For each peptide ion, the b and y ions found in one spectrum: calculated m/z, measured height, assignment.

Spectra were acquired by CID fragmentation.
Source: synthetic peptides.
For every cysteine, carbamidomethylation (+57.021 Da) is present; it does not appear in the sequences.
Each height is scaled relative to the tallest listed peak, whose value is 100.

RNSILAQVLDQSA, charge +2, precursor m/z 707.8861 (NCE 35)
271.151	1	b2+
305.146	5	y3+
328.198	1	b6++
358.183	3	b3+
420.173	12	y4+
441.761	10	b8++
471.267	24	b4+
498.303	12	b9++
533.257	24	y5+
555.817	9	b10++
584.352	40	b5+
619.846	36	b11++
632.325	29	y6+
655.389	47	b6+
663.362	100	b12++
760.384	23	y7+
783.447	49	b7+
831.421	25	y8+
882.516	65	b8+
944.505	21	y9+
995.600	59	b9+
1057.589	1	y10+
1110.627	22	b10+
1144.621	1	y11+
1238.685	6	b11+

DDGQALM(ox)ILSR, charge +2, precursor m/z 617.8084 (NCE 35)
175.119	2	y1+
231.061	7	b2+
262.151	75	y2+
288.083	5	b3+
375.235	37	y3+
416.141	21	b4+
474.271	7	y8++
487.178	36	b5+
488.319	46	y4+
502.781	34	y9++
560.295	3	y10++
600.262	60	b6+
635.354	72	y5+
747.298	19	b7+
748.439	93	y6+
819.476	100	y7+
860.382	21	b8+
947.534	3	y8+
973.466	69	b9+
1004.556	4	y9+
1060.498	12	b10+

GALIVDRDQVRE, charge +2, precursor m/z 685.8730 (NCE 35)
242.150	8	b3+
304.162	3	y2+
355.234	7	b4+
401.712	100	y6++
403.230	7	y3+
454.302	4	b5+
459.225	2	y7++
484.762	1	b9++
508.760	2	y8++
531.289	64	y4+
565.302	4	y9++
569.329	5	b6+
612.346	30	b11++
621.844	65	y10++
646.315	12	y5+
657.362	4	y11++
725.430	5	b7+
802.417	11	y6+
840.457	89	b8+
968.516	7	b9+
1067.584	12	b10+

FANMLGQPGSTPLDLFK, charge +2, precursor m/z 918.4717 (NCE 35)
333.156	2	b3+
407.265	2	y3+
464.196	2	b4+
522.292	1	y4+
577.280	5	b5+
634.302	2	b6+
635.376	1	y5+
686.877	2	y13++
732.429	15	y6+
752.397	1	y14++
762.360	23	b7+
809.419	3	y15++
833.477	6	y7+
844.937	1	y16++
859.413	2	b8+
977.530	3	y9+
1003.467	2	b10+
1074.583	100	y10+
1104.514	4	b11+
1202.642	4	y11+
1259.663	26	y12+
1372.747	7	y13+
1429.678	2	b14+
1503.788	1	y14+
1542.762	2	b15+
1689.830	2	b16+

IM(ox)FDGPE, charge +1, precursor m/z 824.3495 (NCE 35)
245.113	7	y2+
261.127	13	b2+
302.135	12	y3+
408.195	17	b3+
417.162	7	y4+
523.222	53	b4+
564.230	100	y5+
580.244	52	b5+
677.296	12	b6+
711.265	10	y6+

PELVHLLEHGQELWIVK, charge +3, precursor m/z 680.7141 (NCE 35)
227.103	14	b2+
246.181	5	y2+
288.661	2	b5++
329.718	2	y5++
340.187	17	b3+
345.203	2	b6++
359.265	18	y3+
394.239	3	y6++
401.745	2	b7++
439.255	9	b4+
458.269	5	y7++
466.266	5	b8++
486.779	3	y8++
534.795	20	b9++
545.345	33	y4+
555.309	100	y9++
563.306	9	b10++
576.314	15	b5+
619.830	6	y10++
627.336	12	b11++
658.429	35	y5+
689.398	5	b6+
691.857	5	b12++
732.914	23	y12++
748.399	21	b13++
787.471	23	y6+
801.444	62	y13++
802.482	15	b7+
841.438	30	b14++
850.978	33	y14++
897.981	18	b15++
907.520	92	y15++
915.530	9	y7+
931.525	12	b8+
947.515	17	b16++
972.041	14	y16++
972.551	39	y8+
1068.584	6	b9+
1109.610	6	y9+
1238.653	3	y10+
1351.737	3	y11+

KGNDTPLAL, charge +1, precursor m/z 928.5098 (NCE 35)
300.167	4	b3+
413.276	17	y4+
415.194	20	b4+
514.324	15	y5+
516.241	33	b5+
613.294	3	b6+
629.350	1	y6+
726.378	33	b7+
743.393	1	y7+
797.415	100	b8+
800.415	8	y8+

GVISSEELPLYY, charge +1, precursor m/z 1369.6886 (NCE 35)
555.281	27	y4+
573.288	1	b6+
668.365	12	y5+
702.330	18	b7+
797.408	25	y6+
815.415	57	b8+
912.467	8	b9+
926.451	1	y7+
1013.483	2	y8+
1025.551	20	b10+
1100.515	2	y9+
1188.615	100	b11+
1213.599	2	y10+

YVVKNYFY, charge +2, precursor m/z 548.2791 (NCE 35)
182.081	38	y1+
263.139	29	b2+
329.150	9	y2+
362.207	6	b3+
367.679	2	y5++
384.208	2	b6++
417.213	3	y6++
457.742	31	b7++
466.747	2	y7++
490.302	3	b4+
492.213	2	y3+
604.345	1	b5+
606.256	2	y4+
734.351	15	y5+
767.409	21	b6+
833.419	80	y6+
914.477	100	b7+
932.488	2	y7+

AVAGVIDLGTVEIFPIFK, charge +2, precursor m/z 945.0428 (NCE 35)
294.181	13	y2+
398.240	13	b5+
407.265	10	y3+
504.318	100	y4+
511.324	23	b6+
547.318	7	y9++
575.829	7	y10++
626.351	25	b7+
632.371	13	y11++
651.386	96	y5+
739.435	51	b8+
746.427	13	y13++
764.471	38	y6+
796.456	33	b9+
824.471	13	y15++
859.990	26	y16++
893.513	100	y7+
897.504	32	b10+
909.524	30	y17++
992.582	33	y8+
996.572	28	b11+
1093.629	22	y9+
1125.615	17	b12+
1150.651	78	y10+
1238.699	45	b13+
1263.735	19	y11+
1378.762	29	y12+
1385.767	46	b14+
1491.846	25	y13+
1595.904	9	b16+
1647.936	9	y15+
1742.973	3	b17+

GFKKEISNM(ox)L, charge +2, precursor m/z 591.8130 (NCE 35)
205.097	3	b2+
279.137	34	y2+
295.668	2	b5++
333.192	7	b3+
393.180	15	y3+
395.727	4	b7++
425.721	10	y7++
452.748	10	b8++
461.287	26	b4+
480.212	61	y4+
489.768	41	y8++
526.266	97	b9++
563.302	15	y9++
703.414	100	b6+
722.339	13	y6+
790.446	29	b7+
850.434	39	y7+
904.489	21	b8+
978.529	7	y8+
1051.524	6	b9+